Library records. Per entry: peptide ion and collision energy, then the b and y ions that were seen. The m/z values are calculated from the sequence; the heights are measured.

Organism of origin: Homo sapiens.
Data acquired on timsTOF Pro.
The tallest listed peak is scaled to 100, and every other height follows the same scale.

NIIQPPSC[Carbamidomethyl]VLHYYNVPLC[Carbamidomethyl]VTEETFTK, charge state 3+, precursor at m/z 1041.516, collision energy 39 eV
(341.218;85.2) <b_3>
(469.277;100.0) <b_4>
(566.330;37.6) <b_5>
(625.319;48.1) <y_5>
(663.382;68.5) <b_6>
(754.362;64.8) <y_6>
(850.417;54.3) <b_14++>
(855.409;49.4) <y_7>
(899.951;92.6) <b_15++>
(1057.517;86.4) <y_17++>
(1085.035;48.8) <b_18++>
(1107.051;58.6) <y_18++>
(1134.569;13.0) <b_19++>
(1185.093;66.1) <b_20++>
(1279.109;91.4) <y_21++>
(1324.645;50.6) <y_11>
(1327.635;83.3) <y_22++>
(1391.664;39.5) <y_23++>
(1423.714;40.1) <y_12>
(1448.206;52.5) <y_24++>

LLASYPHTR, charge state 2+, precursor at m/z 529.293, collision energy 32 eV
(413.226;50.7) <y_3>
(510.278;100.0) <y_4>
(673.342;39.4) <y_5>
(760.374;66.2) <y_6>
(831.411;38.7) <y_7>
(944.495;47.2) <y_8>

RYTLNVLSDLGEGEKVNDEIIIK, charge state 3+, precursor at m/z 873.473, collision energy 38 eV
(260.197;92.6) <y_2>
(373.281;58.4) <y_3>
(430.753;51.0) <b_7++>
(486.365;31.5) <y_4>
(536.324;81.2) <y_9++>
(588.325;76.5) <b_10++>
(600.845;85.9) <y_10++>
(615.408;36.9) <y_5>
(616.835;80.5) <b_11++>
(629.356;78.5) <y_11++>
(648.346;28.9) <b_5>
(722.388;48.3) <y_13++>
(730.435;30.9) <y_6>
(747.415;79.9) <b_6>
(774.389;64.5) <b_14++>
(778.930;62.4) <y_14++>
(836.444;59.7) <y_15++>
(838.436;58.4) <b_15++>
(844.477;56.4) <y_7>
(860.499;94.6) <b_7>
(887.970;57.0) <b_16++>
(943.546;25.5) <y_8>
(944.992;82.6) <b_17++>
(947.531;6.7) <b_8>
(1002.505;67.1) <b_18++>
(1062.558;50.3) <b_9>
(1067.027;89.9) <b_19++>
(1071.641;38.3) <y_9>
(1123.569;100.0) <b_20++>
(1175.642;41.6) <b_10>
(1180.111;61.8) <b_21++>
(1232.663;44.3) <b_11>
(1257.705;28.9) <y_11>
(1361.706;55.0) <b_12>
(1443.769;29.5) <y_13>

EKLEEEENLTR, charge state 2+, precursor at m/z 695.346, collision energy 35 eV
(371.229;61.5) <b_3>
(500.271;41.8) <b_4>
(503.294;50.0) <y_4>
(632.336;60.6) <y_5>
(761.379;49.2) <y_6>
(890.421;9.0) <y_7>
(1019.464;61.5) <y_8>
(1132.548;100.0) <y_9>

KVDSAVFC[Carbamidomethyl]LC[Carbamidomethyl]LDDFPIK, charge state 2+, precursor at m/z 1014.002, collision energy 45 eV
(357.250;70.1) <y_3>
(501.267;81.6) <b_5>
(504.318;56.4) <y_4>
(600.335;57.8) <b_6>
(619.345;37.4) <y_5>
(734.372;80.3) <y_6>
(747.404;57.8) <b_7>
(847.456;67.3) <y_7>
(907.434;72.1) <b_8>
(1007.487;90.5) <y_8>
(1120.571;39.5) <y_9>
(1280.601;100.0) <y_10>
(1293.633;42.2) <b_11>
(1408.660;34.7) <b_12>
(1427.670;46.3) <y_11>
(1526.738;44.2) <y_12>

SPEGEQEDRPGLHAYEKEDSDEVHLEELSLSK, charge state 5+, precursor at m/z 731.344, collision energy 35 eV
(314.135;23.7) <b_3>
(371.156;72.5) <b_4>
(500.199;67.9) <b_5>
(514.718;32.8) <b_9++>
(577.824;89.3) <y_10++>
(642.346;100.0) <y_11++>
(648.297;76.3) <b_12++>
(676.388;58.8) <y_6>
(800.889;75.6) <y_14++>
(805.430;47.3) <y_7>
(865.410;76.3) <y_15++>
(918.514;6.9) <y_8>
(929.457;69.5) <y_16++>
(993.979;84.0) <y_17++>
(1055.573;64.9) <y_9>
(1075.510;61.8) <y_18++>
(1236.100;6.9) <y_21++>
(1299.565;50.4) <b_23++>